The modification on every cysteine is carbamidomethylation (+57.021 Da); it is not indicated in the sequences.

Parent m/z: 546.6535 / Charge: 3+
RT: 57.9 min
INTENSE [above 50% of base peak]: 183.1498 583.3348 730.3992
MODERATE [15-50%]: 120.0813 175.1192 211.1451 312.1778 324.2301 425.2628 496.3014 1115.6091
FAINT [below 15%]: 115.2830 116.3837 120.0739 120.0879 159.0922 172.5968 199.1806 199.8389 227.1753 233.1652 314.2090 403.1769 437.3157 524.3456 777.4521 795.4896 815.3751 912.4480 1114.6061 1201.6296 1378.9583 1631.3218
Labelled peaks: 175.1192 [y1 +R], 312.1778 [y2 +H], 425.2628 [y3 +L], 496.3014 [y4 +A], 583.3348 [y5 +S], 730.3992 [y6 +F], 1114.6061 [y10], 1201.6296 [y11 +S], 211.1451 [b2 +PI], 324.2301 [b3 +L], 437.3157 [b4 +L], 524.3456 [b5 +S], 777.4521 [b8-H2O], 183.1498 [a2], 199.1806 [internal IL-CO], 227.1753 [internal IL], 314.2090 [internal LLS], 120.0813 [Imm-F]
Peptide call: PILLSPSSLFSALHR - 0.50; PLLLSPSSLFSALHR - 0.50
The sequence fits with Ile and with Leu.
Measured neutral mass: 1636.939 Da

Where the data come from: The material is from Homo sapiens. The fragmentation method was HCD.